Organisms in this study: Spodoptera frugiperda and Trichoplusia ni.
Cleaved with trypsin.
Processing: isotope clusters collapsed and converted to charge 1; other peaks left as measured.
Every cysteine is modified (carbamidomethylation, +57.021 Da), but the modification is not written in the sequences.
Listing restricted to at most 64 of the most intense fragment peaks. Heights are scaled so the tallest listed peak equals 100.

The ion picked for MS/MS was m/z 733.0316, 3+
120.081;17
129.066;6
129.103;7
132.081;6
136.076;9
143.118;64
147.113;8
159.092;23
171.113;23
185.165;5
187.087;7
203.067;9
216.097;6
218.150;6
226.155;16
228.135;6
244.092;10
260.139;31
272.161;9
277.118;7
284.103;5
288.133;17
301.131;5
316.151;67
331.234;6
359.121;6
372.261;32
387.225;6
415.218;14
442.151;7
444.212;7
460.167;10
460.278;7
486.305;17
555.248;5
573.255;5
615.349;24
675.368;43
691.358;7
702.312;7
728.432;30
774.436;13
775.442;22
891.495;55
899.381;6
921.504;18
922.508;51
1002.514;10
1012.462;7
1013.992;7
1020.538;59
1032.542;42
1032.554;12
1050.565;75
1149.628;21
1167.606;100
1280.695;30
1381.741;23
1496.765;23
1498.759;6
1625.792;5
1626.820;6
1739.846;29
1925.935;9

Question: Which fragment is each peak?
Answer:
y(1): 147.113
y(3): 372.261
y(4): 486.305
y(5): 615.349
y(6): 728.432
y(7): 891.495
y(8): 1020.538
y(9): 1167.606
y(10): 1280.695
y(11): 1381.741
y(12): 1496.765
y(13): 1625.792
y(14): 1739.846
y(15): 1925.935
y(16)++: 1013.992
b(2): 171.113
b(3): 272.161
y(1)-H2O: 129.103
b(8)-H2O: 899.381
a(2): 143.118
NE-CO internal: 216.097
PK internal: 226.155
NE internal: 244.092
TW-CO internal: 260.139
FE internal: 277.118
TW internal: 288.133
WN internal: 301.131
NED internal: 359.121
NEDT internal: 460.167
imm F: 120.081
imm Y: 136.076
imm W: 159.092

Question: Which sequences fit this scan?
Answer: GITWNEDTLFEYLENPKK
ID confidence: 0.99
Could also be: n/a

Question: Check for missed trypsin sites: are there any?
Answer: 1, on the C-terminal side of K17.